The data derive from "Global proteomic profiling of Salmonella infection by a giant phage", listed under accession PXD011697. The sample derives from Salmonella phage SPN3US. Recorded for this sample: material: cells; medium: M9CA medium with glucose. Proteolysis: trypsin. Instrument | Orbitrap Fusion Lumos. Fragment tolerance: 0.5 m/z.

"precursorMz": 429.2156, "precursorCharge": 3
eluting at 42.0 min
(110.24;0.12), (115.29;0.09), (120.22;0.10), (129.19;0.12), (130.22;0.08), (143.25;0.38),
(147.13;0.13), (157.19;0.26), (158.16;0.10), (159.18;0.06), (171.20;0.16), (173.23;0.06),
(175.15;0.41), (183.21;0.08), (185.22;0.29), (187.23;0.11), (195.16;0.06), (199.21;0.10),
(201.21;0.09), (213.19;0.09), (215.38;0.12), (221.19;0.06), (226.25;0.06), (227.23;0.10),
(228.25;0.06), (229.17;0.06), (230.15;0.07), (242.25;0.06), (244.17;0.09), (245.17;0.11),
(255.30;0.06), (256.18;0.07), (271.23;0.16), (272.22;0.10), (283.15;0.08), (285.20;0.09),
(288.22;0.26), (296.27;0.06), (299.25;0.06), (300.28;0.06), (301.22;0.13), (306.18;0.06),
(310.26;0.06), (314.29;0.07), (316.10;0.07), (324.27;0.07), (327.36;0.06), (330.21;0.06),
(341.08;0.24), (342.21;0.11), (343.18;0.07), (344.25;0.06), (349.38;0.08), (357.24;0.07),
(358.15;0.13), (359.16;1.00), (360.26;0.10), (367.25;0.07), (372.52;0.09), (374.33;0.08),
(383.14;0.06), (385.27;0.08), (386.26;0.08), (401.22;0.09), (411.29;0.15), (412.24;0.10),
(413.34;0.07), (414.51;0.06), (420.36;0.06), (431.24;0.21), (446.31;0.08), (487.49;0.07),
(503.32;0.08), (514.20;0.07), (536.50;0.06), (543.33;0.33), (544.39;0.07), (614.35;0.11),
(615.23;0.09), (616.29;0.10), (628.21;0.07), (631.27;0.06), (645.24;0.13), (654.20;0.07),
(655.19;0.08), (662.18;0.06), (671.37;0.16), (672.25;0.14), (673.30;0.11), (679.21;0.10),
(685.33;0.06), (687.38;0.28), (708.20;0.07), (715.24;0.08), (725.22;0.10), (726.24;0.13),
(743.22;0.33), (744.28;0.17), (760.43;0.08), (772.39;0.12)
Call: DNM(+15.99)HTGALAALR
Confidence: confident, 99%
Chemical formula: C52H88N18O18S
Precursor mass error: +0.4 ppm
Bond coverage: 8 of 11
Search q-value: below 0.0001
Organism: Salmonella phage
Stretches of unproven order: D1-N2, M3-H4, L8-A9
Interpreted peaks: y1+ (175.15), y2+ (288.22), y3+ (359.16), y5+ (543.33), y6+ (614.35), y7+ (671.37), y8+ (772.39), b2+ (230.15), b4+ (514.20), b7+ (743.22), b7-H2O+ (725.22), y3+ M+1 (360.26), y5+ M+1 (544.39), b7+ M+1 (744.28)